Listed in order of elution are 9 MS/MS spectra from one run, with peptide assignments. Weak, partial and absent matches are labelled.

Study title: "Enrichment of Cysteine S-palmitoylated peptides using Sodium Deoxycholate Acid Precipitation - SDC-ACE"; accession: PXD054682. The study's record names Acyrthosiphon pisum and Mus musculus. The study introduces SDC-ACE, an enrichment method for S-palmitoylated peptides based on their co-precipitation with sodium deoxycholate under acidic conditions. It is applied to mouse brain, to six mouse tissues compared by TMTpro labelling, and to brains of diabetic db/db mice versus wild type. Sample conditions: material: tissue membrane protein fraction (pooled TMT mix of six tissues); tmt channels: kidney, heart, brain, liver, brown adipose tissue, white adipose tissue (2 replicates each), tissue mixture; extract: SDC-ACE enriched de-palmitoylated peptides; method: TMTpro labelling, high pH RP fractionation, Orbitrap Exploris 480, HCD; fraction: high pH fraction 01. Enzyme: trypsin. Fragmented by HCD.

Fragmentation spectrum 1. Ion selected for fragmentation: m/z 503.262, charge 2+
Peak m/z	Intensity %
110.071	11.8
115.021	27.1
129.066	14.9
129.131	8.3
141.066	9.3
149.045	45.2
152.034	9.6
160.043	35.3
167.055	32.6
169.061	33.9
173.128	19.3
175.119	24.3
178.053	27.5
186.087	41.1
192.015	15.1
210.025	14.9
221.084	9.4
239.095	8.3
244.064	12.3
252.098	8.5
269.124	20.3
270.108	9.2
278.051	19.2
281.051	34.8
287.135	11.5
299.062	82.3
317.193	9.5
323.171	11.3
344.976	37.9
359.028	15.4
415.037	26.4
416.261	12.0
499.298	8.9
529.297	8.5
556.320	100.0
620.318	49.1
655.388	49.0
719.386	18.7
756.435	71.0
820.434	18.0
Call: GQTVGM(ox)VAAR (prob. 99%)
Calculated monoisotopic mass: 1004.5073 Da; Precursor neutral mass: 1004.509 Da
Peak annotations: 169.061 b2-NH3; 175.119 y1; 186.087 b2; 269.124 b3-H2O; 270.108 b3-NH3; 287.135 b3; 317.193 y3; 416.261 y4; 499.298 y5-CH4SO; 556.320 y6-CH4SO; 620.318 y6; 655.388 y7-CH4SO; 719.386 y7; 756.435 y8-CH4SO; 820.434 y8

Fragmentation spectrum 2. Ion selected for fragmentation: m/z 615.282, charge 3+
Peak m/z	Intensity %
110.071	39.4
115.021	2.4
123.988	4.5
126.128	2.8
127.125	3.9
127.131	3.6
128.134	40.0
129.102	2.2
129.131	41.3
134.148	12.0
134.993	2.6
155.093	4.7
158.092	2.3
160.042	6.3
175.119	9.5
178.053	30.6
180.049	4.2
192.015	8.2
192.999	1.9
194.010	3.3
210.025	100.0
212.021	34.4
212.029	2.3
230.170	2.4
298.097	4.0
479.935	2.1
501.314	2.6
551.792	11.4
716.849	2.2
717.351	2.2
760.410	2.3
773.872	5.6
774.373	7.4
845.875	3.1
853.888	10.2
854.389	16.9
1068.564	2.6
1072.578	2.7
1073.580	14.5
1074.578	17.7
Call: HC(cam)NSQN(deam)GERC(cam)VAALAR (prob. 75%); or HC(cam)NSQ(deam)NGERC(cam)VAALAR (prob. 10%)
The site of the modification is ambiguous.
From protein: Cytosolic acyl coenzyme A thioester hydrolase (Acot7, Q91V12); Organism: Mus musculus; Precursor neutral mass: 1842.824 Da
Peak annotations for the leading candidate: 110.071 immonium H; 158.092 y1-NH3; 175.119 y1; 298.097 b2; 501.314 y5; 551.792 y10++; 716.849 y13++; 717.351 y13++ M+1; 760.410 y7; 773.872 y14++; 774.373 y14++ M+1; 853.888 y15++; 854.389 y15++ M+1

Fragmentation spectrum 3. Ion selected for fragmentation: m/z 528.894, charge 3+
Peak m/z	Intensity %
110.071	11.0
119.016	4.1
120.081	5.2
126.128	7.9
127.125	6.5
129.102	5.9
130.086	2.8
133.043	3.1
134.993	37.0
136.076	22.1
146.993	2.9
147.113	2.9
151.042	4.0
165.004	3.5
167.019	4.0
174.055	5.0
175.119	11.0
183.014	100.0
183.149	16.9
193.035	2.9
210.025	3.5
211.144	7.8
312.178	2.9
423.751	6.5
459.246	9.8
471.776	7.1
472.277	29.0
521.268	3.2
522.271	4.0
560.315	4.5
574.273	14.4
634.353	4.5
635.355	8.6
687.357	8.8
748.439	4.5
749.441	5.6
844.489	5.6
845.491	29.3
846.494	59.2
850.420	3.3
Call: NC(cam)W(diox)QNYLDFHR (prob. 70%)
Precursor neutral mass: 1583.660 Da
Peak annotations: 110.071 immonium H; 120.081 immonium F; 133.043 immonium C(cam); 136.076 immonium Y; 175.119 y1; 312.178 y2; 459.246 y3; 574.273 y4; 687.357 y5; 850.420 y6

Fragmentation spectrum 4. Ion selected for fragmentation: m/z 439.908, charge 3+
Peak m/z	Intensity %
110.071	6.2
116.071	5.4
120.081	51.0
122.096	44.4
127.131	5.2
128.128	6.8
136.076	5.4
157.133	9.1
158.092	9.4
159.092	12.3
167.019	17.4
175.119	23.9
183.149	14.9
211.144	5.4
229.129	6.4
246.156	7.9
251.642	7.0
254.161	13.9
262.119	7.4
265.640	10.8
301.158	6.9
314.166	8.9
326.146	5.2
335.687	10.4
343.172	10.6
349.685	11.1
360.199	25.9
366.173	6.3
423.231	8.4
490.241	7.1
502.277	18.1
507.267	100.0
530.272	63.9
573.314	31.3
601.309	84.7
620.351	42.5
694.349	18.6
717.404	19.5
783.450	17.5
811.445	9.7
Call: PRFEAPLFNAR (prob. 99%)
Calculated monoisotopic mass: 1316.6990 Da; From protein: NADH-ubiquinone oxidoreductase 75 kDa subunit, mitochondrial (Ndufs1, Q91VD9); Organism: Mus musculus; Precursor neutral mass: 1316.702 Da
Peak annotations: 120.081 immonium F; 158.092 y1-NH3; 175.119 y1; 183.149 internal PL-CO; 211.144 internal PL; 229.129 y2-NH3; 246.156 y2; 254.161 b2; 262.119 internal FN; 265.640 b4++; 301.158 b5++; 343.172 y3-NH3; 349.685 b6++; 360.199 y3; 490.241 y4-NH3; 502.277 a4; 507.267 y4; 530.272 b4; 573.314 a5; 601.309 b5; 620.351 y5; 717.404 y6; 783.450 a7; 811.445 b7

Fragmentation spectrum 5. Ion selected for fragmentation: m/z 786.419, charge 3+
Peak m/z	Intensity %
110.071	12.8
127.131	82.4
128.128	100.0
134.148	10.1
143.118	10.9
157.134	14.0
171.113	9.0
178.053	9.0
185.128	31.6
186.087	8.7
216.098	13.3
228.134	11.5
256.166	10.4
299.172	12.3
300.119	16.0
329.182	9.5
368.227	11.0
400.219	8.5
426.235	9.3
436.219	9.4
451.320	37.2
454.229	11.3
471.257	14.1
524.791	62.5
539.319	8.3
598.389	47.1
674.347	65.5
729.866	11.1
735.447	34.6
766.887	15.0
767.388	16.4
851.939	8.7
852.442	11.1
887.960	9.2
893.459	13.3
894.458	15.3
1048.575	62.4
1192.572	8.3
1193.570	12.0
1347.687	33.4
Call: not identified
Precursor neutral mass: 2356.235 Da

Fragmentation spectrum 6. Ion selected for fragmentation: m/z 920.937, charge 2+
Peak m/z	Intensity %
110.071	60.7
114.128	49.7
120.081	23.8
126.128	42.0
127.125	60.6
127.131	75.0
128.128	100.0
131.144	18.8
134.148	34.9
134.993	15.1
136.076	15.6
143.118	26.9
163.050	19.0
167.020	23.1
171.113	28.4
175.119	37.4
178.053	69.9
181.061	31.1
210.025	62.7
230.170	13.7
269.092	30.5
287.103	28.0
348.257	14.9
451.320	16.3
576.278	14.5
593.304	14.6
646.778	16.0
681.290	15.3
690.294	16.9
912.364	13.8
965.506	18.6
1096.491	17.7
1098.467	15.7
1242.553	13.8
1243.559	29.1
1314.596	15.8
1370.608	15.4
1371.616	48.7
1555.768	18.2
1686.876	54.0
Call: AVATQGAFNSWDW(diox)VTR (prob. 40%)
Precursor neutral mass: 1839.859 Da
Peak annotations: 120.081 immonium F; 143.118 a2; 171.113 b2; 175.119 y1; 576.278 y4-NH3; 593.304 y4; 1242.553 y9; 1370.608 y11

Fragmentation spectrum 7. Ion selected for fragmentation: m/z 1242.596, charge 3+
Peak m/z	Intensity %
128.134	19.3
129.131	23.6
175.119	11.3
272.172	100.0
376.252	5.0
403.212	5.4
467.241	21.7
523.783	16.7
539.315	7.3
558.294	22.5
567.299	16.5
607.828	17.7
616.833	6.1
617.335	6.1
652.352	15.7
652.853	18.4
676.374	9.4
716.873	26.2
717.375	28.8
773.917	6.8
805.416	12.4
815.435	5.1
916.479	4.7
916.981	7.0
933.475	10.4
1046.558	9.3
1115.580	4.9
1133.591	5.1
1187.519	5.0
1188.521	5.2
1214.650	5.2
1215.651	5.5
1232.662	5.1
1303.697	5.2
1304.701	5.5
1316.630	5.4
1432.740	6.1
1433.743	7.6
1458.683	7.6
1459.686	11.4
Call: QSIFRNIGTGVMQIETGPAN(deam)HIFSC(cam)GADGTMKMR (prob. 35%); or QSIFRNIGTGVMQIETGPANHIFSC(cam)GADGTMKMR at M+1 (prob. 10%); or QSIFRN(deam)IGTGVMQIETGPANHIFSC(cam)GADGTMKMR (prob. 5%)
The extra dalton could be deamidation or an isotope peak.
Precursor neutral mass: 3724.766 Da
Peak annotations for the leading candidate: 175.119 y1; 652.853 b12++; 716.873 b13++; 717.375 b13++ M+1; 916.981 b17++; 1304.701 b12; 1432.740 b13; 1433.743 b13 M+1

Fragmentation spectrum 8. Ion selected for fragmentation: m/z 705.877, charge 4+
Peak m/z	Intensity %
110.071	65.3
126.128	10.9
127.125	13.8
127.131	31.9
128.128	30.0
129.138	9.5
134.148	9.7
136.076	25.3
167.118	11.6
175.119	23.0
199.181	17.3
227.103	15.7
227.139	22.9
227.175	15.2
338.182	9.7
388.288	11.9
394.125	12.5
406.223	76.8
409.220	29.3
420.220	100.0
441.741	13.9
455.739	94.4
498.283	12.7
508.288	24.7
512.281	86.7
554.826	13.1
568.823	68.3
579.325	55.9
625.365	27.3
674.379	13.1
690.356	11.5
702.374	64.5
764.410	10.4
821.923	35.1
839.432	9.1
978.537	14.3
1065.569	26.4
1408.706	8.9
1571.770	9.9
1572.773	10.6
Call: no peptide assigned
Precursor neutral mass: 2819.479 Da

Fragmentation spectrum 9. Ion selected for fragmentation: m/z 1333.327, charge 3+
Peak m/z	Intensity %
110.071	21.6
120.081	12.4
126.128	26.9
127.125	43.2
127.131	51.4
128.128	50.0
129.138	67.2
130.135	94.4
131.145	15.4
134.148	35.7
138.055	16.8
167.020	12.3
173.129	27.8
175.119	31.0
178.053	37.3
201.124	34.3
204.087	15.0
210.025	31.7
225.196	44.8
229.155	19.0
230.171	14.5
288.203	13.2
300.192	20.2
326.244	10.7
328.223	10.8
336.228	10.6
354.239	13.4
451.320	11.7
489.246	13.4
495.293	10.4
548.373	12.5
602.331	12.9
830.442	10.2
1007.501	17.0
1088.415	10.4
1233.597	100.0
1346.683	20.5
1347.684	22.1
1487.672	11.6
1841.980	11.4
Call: M(ox)HSAVDC(cam)N(deam)GVVSLVGGPSALTSPVGQLLPEGTTTETEIR at M+1 (prob. 60%)
Precursor neutral mass: 3996.959 Da (M+1 peak)
Peak annotations: 110.071 immonium H; 175.119 y1; 288.203 y2; 300.192 internal VSL; 495.293 internal PVGQL; 1007.501 y9; 1088.415 b10; 1233.597 y11; 1346.683 y12; 1347.684 y12 M+1